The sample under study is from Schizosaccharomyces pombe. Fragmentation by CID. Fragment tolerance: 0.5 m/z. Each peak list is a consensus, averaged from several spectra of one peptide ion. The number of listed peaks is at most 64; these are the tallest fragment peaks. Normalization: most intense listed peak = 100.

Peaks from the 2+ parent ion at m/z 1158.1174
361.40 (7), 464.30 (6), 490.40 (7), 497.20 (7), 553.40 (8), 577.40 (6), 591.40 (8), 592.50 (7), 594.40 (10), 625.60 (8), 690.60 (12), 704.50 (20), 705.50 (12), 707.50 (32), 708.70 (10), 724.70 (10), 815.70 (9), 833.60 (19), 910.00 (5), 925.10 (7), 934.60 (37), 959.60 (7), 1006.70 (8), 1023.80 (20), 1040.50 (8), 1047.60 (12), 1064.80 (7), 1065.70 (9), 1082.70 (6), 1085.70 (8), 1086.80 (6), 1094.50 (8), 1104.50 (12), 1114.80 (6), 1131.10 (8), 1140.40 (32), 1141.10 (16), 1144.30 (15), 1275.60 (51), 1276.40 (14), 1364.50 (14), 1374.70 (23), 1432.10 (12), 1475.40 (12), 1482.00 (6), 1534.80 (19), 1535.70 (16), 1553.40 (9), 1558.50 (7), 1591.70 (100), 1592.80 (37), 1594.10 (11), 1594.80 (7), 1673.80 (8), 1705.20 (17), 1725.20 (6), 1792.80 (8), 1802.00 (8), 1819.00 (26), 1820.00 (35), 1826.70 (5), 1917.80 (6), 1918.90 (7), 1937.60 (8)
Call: GILNVNLGC[Carbamidomethyl]VNNLTELTELTK
Confidence in the match: very strong, 99%
Modifications: carbamidomethylation on C9
Elemental formula: C99H171N27O34S
Calculated mass: 2314.2202 Da
Cleavages seen: 14 of 20
Organism: Schizosaccharomyces pombe
Order taken from the database: G1-N4, L19-K21
Peaks accounted for:
361.40	y3
490.40	y4
591.40	y5
704.50	y6
833.60	y7
934.60	y8
1047.60	y9
1275.60	y11
1374.70	y12
1534.80	y13
1591.70	y14
1705.20	y15
1819.00	y16
910.00	y16²⁺
959.60	y17²⁺
497.20	b5
724.70	b7
1040.50	b10
1802.00	y16-NH3
594.40	b6-NH3
707.50	b7-NH3
1594.80	b15-NH3
1276.40	y11 isotope
1535.70	y13 isotope
1592.80	y14 isotope
1820.00	y16 isotope